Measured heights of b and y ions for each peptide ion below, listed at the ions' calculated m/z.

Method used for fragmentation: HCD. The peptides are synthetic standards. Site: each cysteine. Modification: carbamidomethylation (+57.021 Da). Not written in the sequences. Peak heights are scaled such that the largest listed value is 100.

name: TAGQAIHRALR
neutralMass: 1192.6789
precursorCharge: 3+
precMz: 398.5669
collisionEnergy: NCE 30
m_z: [173.09,175.12,383.25,418.76,482.79,511.30,546.82]
rel_int: [11,10,3,9,10,100,39]
ann: ["b2","y1","y6 2+","y7 2+","y8 2+","y9 2+","y10 2+"]

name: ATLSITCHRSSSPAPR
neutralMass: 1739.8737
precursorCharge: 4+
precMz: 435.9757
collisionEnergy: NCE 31
m_z: [173.09,175.12,220.63,272.17,343.21,419.20,429.23,440.26,456.90,485.91,497.76,523.60,527.29,557.29,577.78,614.33,628.30,651.32,684.84,701.36,728.36,784.90]
rel_int: [13,8,3,22,4,7,6,11,7,15,17,6,3,1,25,3,100,1,37,5,97,1]
ann: ["b2","y1","y4 2+","y2","y3","y11 3+","y8 2+","y4","y12 3+","y13 3+","y9 2+","y14 3+","y5","y15 3+","y10 2+","y6","y11 2+","b12 2+","y12 2+","y7","y13 2+","y14 2+"]

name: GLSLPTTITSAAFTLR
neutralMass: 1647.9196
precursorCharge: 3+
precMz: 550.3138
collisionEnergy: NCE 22
m_z: [171.11,258.14,288.20,304.18,389.25,433.74,536.32,607.36,678.39,765.43,796.46,866.47]
rel_int: [33,24,22,26,39,22,100,72,32,51,52,26]
ann: ["b2","b3","y2","y5 2+","y3","y8 2+","y4","y5","y6","y7","y15 2+","y8"]